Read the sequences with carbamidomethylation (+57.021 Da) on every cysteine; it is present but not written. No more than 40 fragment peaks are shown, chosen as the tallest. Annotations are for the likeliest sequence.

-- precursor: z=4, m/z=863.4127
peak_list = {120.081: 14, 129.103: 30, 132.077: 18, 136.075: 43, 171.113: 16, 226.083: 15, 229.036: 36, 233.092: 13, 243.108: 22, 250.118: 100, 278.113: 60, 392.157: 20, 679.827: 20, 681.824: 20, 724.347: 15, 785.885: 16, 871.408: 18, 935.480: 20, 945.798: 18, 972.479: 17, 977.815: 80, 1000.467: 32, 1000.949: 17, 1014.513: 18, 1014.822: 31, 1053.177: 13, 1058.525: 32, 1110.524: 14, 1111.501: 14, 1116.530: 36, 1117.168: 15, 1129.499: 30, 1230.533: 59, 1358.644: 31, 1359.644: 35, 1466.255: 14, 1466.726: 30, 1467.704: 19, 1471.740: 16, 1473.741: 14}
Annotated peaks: 724.347 = y5 | 871.408 = y6 | 1000.467 = y7 | 1129.499 = y8 | 1230.533 = y9 | 1358.644 = y10 | 679.827 = y10^2 | 1471.740 = y11 | 977.815 = y24^3 | 1058.525 = y26^3 | 278.113 = b2 | 392.157 = b3 | 1111.501 = y8-H2O | 250.118 = a2 | 171.113 = internal-LG | 243.108 = internal-NQ | 120.081 = imm F | 136.075 = imm Y | 1359.644 = y10 M+1
ID: NYNQPSEVTDRYDLGQVIKTEEFCEIFR (90%)
Modifications: only the fixed ones
Precursor error: +0.6 ppm
Intensity explained: 61%
Cleavages seen: 10 of 27
Source protein: CaM kinase-like vesicle-associated protein (CAMKV, Q8NCB2)

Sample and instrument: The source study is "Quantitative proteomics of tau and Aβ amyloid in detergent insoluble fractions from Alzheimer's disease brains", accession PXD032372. organism=Homo sapiens. Digested with trypsin. Tandem mass spectra were obtained on Orbitrap Eclipse by means of HCD fragmentation.